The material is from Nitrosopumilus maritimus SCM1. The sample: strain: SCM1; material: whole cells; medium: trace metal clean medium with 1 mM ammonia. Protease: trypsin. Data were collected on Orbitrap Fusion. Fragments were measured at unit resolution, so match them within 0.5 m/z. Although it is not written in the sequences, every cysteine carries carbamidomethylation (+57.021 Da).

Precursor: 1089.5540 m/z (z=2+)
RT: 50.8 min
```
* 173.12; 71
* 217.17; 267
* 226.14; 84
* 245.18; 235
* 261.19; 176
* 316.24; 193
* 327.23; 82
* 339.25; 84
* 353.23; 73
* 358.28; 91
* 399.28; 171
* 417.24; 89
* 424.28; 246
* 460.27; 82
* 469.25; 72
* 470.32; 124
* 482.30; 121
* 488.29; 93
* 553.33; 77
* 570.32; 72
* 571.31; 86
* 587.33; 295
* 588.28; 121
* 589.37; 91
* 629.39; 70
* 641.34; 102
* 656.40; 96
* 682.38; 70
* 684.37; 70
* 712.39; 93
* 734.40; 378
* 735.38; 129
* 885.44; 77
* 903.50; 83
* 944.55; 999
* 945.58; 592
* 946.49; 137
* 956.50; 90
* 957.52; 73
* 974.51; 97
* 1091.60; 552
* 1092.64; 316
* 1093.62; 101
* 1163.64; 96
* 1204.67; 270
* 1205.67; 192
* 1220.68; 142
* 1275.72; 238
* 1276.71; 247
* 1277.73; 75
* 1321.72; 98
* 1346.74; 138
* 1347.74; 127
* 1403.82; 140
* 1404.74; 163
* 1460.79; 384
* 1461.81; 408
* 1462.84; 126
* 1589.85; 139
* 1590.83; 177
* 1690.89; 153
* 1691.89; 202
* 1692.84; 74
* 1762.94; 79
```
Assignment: MIATATEGGAALFPIFYYNK
Confidence: confident, 99%
Lower-ranked matches: none close
Molecular formula: C103H152N22O28S; Precursor error: +3.1 ppm; Bond coverage: 16 of 19; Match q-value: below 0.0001; Source protein: Aspartate--tRNA(Asp/Asn) ligase (aspS, A9A1D2); Organism: Nitrosopumilus maritimus; Measured neutral mass: 2177.093 Da; Stretches of unproven order: M1-I2, P14-I15, N19-K20
Labelled peaks: y2+ = 261.19; y3+ = 424.28; y4+ = 587.33; y5+ = 734.40; y7+ = 944.55; y8+ = 1091.60; y9+ = 1204.67; y10+ = 1275.72; y11+ = 1346.74; y12+ = 1403.82; y13+ = 1460.79; y14+ = 1589.85; y15+ = 1690.89; b2+ = 245.18; b3+ = 316.24; b4+ = 417.24; b5+ = 488.29; b6+ = 589.37; b10+ = 903.50; b11+ = 974.51; y4-NH3+ = 570.32; b4-H2O+ = 399.28; b5-H2O+ = 470.32; b6-H2O+ = 571.31; b10-H2O+ = 885.44; b11-H2O+ = 956.50; a2+ = 217.17; a5+ = 460.27; y4+ isotope = 588.28; y5+ isotope = 735.38; y7+ isotope = 945.58; y8+ isotope = 1092.64; y9+ isotope = 1205.67; y11+ isotope = 1347.74; y13+ isotope = 1461.81